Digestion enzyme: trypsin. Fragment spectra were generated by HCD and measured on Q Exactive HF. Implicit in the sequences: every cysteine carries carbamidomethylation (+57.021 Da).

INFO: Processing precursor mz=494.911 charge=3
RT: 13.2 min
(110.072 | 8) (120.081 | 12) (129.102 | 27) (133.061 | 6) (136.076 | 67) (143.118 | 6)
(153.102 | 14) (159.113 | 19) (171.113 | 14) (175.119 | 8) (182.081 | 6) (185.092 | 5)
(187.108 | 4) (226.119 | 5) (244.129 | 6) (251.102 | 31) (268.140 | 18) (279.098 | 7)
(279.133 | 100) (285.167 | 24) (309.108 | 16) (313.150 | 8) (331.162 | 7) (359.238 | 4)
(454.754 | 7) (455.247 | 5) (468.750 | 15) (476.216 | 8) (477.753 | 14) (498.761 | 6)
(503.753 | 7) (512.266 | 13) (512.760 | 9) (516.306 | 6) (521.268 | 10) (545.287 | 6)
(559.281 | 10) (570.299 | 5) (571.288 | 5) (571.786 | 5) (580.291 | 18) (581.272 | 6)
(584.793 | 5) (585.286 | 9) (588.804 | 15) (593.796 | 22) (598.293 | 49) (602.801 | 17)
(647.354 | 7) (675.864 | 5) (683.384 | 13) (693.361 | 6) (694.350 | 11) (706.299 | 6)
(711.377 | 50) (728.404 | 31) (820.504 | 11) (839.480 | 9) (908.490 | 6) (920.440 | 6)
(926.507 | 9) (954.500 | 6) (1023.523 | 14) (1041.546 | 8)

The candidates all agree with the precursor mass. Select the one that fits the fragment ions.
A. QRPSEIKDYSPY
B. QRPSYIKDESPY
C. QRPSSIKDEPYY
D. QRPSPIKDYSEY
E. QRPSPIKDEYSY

A

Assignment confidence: 0.99
Marked peaks: {"182.081": "y1", "279.133": "y2", "285.167": "b2", "598.293": "b5", "711.377": "b6", "839.480": "b7", "954.500": "b8", "477.753": "b8^2+", "559.281": "b9^2+", "602.801": "b10^2+", "268.140": "b2-NH3", "581.272": "b5-NH3", "693.361": "b6-H2O", "694.350": "b6-NH3", "468.750": "b8-H2O^2+", "593.796": "b10-H2O^2+", "570.299": "a5", "683.384": "a6", "926.507": "a8", "185.092": "internal PS", "244.129": "internal KD", "251.102": "internal YS", "279.098": "internal DY", "136.076": "Imm-Y"}